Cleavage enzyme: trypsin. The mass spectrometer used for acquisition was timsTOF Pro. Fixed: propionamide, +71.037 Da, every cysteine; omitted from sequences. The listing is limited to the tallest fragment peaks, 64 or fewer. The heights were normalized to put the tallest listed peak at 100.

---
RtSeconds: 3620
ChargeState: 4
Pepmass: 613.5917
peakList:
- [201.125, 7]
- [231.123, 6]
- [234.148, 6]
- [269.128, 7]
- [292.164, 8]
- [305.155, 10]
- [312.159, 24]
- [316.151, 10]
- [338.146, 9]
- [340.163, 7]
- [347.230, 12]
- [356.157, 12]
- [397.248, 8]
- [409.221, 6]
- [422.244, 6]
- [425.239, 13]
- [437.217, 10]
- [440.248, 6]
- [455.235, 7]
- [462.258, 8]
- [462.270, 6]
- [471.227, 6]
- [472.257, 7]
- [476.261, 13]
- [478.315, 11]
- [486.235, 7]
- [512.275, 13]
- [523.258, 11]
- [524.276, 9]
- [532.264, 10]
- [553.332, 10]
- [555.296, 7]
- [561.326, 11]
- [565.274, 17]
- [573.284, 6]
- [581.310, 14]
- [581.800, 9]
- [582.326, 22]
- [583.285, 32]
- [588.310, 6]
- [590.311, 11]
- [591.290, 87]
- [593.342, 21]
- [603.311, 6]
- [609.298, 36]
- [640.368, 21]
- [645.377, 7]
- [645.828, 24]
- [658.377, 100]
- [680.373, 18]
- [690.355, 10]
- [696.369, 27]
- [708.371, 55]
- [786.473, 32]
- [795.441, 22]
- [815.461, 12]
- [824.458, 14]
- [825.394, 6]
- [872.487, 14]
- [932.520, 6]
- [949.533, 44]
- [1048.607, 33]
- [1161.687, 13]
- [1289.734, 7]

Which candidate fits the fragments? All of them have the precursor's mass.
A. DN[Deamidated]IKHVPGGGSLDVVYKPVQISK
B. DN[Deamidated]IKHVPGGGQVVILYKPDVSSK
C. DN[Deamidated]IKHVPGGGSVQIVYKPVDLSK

Result: C, DN[Deamidated]IKHVPGGGSVQIVYKPVDLSK. For the b and y ions, the match counts are 8 for A, 6 for B and 19 for C.

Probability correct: 95%
Marked peaks: 201.125 (int. LS), 234.148 (y2), 269.128 (int. PGGG), 292.164 (int. YK), 305.155 (b5++), 312.159 (int. PVD), 316.151 (a3), 347.230 (y3), 356.157 (int. PGGGS), 425.239 (int. PVDL), 462.258 (y4), 478.315 (int. IKHV), 512.275 (int. PVDLS), 523.258 (b11-H2O++), 532.264 (b11++), 561.326 (y5), 573.284 (b12-NH3++), 581.310 (a5), 581.800 (b12++), 591.290 (b5-H2O), 609.298 (b5), 640.368 (y6-H2O), 645.377 (y11++), 645.828 (b13++), 658.377 (y6), 680.373 (a6), 690.355 (b6-H2O), 708.371 (b6), 786.473 (y7), 795.441 (y15++), 815.461 (y16-NH3++), 872.487 (y17++), 932.520 (y8-NH3), 949.533 (y8), 1048.607 (y9), 1161.687 (y10), 1289.734 (y11)